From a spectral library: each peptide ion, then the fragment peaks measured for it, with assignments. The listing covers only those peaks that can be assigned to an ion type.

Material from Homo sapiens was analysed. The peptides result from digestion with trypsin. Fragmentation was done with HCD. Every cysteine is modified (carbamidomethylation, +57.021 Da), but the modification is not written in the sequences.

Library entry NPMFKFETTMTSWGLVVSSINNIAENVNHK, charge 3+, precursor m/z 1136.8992
120.0811	17	imm F
129.1023	15	y1-H2O
159.0921	56	imm W
212.1039	56	b2
284.1716	16	y2
299.1718	28	int NIA
326.1178	30	b3-NH3
343.1446	43	b3
398.2136	16	y3
490.2142	34	b4
506.2643	18	int KFET
611.3278	31	y5
740.3674	31	y6
769.9005	18	y14++
811.4079	94	y7
820.8668	33	b14-H2O++
829.8744	19	b14++
935.9533	33	b16++
995.4664	36	b8
1038.5282	35	y9
1096.5153	36	b9
1152.5765	77	y10
1265.6511	48	y11
1352.6917	49	y12
1422.6912	19	y13-NH3
1439.7239	100	y13
1521.7577	17	y14-NH3
1538.7933	65	y14
1637.8508	39	y15
Posterior probability: 99%

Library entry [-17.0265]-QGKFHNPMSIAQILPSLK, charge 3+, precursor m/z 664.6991
110.0715	6	imm H
120.0814	25	imm F
129.1028	16	y1-H2O
130.0865	7	y1-NH3
147.1130	8	y1
173.1288	10	int SI-CO
200.1038	15	int AQ
201.1239	6	int SI
260.1974	7	y2
280.1663	11	int LPS-H2O
298.1765	6	int LPS
313.1875	10	int IAQ
347.2305	8	y3
348.1667	8	b6++
390.7525	8	y7-H2O++
396.6954	7	b7++
426.2704	14	y4-H2O
444.2823	100	y4
462.2157	7	b8++
496.7295	8	b9-H2O++
505.7307	7	b9++
539.3574	4	y5-H2O
557.3679	30	y5
581.2836	7	b5
670.4525	32	y6
678.2991	10	b6-NH3
695.3292	16	b6
780.5012	7	y7-H2O
781.4852	26	y7-NH3
798.5120	23	y7
869.5484	38	y8
923.4222	6	b8
982.6251	6	y9
1069.6671	18	y10
1123.5359	6	b10
1194.5770	5	b11
Posterior probability: 99%